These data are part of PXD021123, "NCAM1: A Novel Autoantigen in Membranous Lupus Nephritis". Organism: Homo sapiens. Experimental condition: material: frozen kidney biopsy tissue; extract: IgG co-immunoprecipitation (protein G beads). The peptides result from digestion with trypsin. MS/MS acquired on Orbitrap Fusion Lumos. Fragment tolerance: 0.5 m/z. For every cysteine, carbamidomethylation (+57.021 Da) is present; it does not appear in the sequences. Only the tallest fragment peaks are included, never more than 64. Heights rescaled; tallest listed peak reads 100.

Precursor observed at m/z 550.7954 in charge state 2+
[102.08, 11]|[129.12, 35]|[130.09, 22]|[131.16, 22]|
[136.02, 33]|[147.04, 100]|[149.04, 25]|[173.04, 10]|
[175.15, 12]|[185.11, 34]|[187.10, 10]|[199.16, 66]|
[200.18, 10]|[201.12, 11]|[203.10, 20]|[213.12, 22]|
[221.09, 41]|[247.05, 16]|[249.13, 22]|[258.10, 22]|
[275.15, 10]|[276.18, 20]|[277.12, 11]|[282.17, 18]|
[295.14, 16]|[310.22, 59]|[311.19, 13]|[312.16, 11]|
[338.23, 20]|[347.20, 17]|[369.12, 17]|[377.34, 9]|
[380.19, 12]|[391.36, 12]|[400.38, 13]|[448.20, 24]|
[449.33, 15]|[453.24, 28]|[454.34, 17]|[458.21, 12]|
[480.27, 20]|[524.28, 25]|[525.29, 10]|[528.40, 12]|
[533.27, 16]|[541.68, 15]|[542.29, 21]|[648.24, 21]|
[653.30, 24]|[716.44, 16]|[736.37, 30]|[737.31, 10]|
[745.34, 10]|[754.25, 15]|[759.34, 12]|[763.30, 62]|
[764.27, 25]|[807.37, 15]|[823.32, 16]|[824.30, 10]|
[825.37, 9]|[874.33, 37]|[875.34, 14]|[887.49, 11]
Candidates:
#1 (pyro)-QTEVLVTAEK (99%)
PTMs: cyclisation to pyroglutamate on the N-terminus; Monoisotopic mass: 1099.5761 Da; Precursor mass error: +0.1 ppm; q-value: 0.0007; Protein: Protein angel homolog 2 (ANGEL2, Q5VTE6); Residues: 431-440; Organism: Homo sapiens; Precursor neutral mass: 1099.576 Da
Peak identities: y1 (147.04), y2 (276.18), y3 (347.20), y4 (448.20), y7 (759.34), b2 (213.12), b6 (653.30), b7 (754.25), y1-H2O (129.12), y2-H2O (258.10), b7-H2O (736.37), b8-H2O (807.37), a2 (185.11), parent-H2O^2+ (541.68)